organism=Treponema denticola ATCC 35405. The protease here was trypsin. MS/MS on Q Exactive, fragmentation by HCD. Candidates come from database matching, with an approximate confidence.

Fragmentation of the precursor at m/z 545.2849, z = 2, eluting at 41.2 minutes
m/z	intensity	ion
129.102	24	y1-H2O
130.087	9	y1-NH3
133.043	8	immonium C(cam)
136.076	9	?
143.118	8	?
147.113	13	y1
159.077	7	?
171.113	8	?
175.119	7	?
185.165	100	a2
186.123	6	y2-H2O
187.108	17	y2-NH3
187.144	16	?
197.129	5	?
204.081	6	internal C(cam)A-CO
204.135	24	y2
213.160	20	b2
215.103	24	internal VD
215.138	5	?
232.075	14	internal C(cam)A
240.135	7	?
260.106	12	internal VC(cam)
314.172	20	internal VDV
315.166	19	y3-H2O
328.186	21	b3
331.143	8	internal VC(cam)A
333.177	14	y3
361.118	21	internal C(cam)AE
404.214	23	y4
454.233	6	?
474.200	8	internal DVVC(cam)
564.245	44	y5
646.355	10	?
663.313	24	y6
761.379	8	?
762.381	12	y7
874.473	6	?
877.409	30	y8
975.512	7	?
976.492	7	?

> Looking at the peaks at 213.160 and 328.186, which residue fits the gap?
The gap comes to 115.026. The residue that fits is aspartate (D), residue mass 115.027.

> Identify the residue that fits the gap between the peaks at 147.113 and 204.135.
The spacing of 57.022 matches glycine (G), whose residue mass is 57.021.

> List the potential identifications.
1. IVDVVC(cam)AEGK (99%)

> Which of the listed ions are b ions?
b2 and b3.

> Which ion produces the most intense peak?
For m/z 185.165, the assignment is a2: the first 2 residues (IV), charge 1+, minus CO.

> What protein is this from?
methylaspartate ammonia-lyase (TDE_2235, Q73KI3), residues 3 to 12.